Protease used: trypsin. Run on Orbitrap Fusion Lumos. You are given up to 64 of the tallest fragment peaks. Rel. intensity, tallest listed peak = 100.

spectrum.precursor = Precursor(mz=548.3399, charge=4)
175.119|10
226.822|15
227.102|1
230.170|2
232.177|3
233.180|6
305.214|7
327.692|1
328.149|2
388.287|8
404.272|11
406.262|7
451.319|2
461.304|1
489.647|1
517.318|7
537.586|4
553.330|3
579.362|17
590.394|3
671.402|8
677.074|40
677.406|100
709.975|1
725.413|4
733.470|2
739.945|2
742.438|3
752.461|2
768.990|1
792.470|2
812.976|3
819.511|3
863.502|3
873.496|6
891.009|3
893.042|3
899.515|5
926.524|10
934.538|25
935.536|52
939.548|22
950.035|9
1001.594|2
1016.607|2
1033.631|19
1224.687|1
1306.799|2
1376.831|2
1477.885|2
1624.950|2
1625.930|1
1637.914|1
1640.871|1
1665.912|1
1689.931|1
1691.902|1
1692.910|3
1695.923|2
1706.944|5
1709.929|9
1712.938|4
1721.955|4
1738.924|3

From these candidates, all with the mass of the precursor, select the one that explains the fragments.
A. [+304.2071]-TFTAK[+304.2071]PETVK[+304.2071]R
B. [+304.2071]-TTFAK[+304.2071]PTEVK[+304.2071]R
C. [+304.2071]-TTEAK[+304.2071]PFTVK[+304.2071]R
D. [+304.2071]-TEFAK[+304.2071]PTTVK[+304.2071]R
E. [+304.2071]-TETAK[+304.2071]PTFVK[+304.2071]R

A; [+304.2071]-TFTAK[+304.2071]PETVK[+304.2071]R.

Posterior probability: 0.99
Assigned peaks: y_1 = 175.12, y_4^2 = 404.27, y_6 = 1033.63, y_6^2 = 517.32, y_7^2 = 733.47, y_8^2 = 768.99, y_9^2 = 819.51, y_10^2 = 893.04, b_1 = 406.26, b_2 = 553.33, b_4 = 725.41, b_5^2 = 579.36, b_9^2 = 792.47, y_2-17 = 590.39, y_6-17 = 1016.61, whole tag = 305.21